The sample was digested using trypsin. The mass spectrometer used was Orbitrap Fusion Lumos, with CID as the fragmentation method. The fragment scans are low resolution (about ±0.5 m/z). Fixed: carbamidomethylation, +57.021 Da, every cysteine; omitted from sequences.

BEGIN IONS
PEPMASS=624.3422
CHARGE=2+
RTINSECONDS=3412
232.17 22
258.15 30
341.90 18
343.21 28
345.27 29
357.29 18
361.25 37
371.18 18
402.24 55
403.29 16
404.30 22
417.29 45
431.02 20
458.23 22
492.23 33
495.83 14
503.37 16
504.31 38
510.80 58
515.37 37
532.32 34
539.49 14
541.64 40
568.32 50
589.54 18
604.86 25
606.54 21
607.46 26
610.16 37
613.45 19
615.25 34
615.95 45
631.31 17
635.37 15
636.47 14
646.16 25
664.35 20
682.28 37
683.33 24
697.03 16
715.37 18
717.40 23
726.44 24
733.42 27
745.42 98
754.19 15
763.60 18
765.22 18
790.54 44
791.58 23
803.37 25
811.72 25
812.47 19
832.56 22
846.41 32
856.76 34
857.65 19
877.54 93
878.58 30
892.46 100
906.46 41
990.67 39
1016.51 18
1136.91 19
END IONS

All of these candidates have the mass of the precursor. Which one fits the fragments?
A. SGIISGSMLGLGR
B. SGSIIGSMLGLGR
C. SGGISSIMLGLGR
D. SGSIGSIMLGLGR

SGIISGSMLGLGR, candidate A. Counting the matched b and y ions gives 15 for A, 10 for B, 8 for C and 8 for D.

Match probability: 0.99
Matched peaks:
y2 +GR: 232.17
y3 +L: 345.27
y4 +G: 402.24
y8: 790.54
y9 +S: 877.54
y10 +I: 990.67
y10++: 495.83
b3 +SGI: 258.15
b4 +I: 371.18
b5 +S: 458.23
b9: 846.41
b11 +GL: 1016.51
b8-H2O: 715.37
a4: 343.21
y5 or b6: 515.37
y7 or b8: 733.42
parent-H2O++: 615.25
y4 13C: 403.29
y8 13C: 791.58
y9 13C: 878.58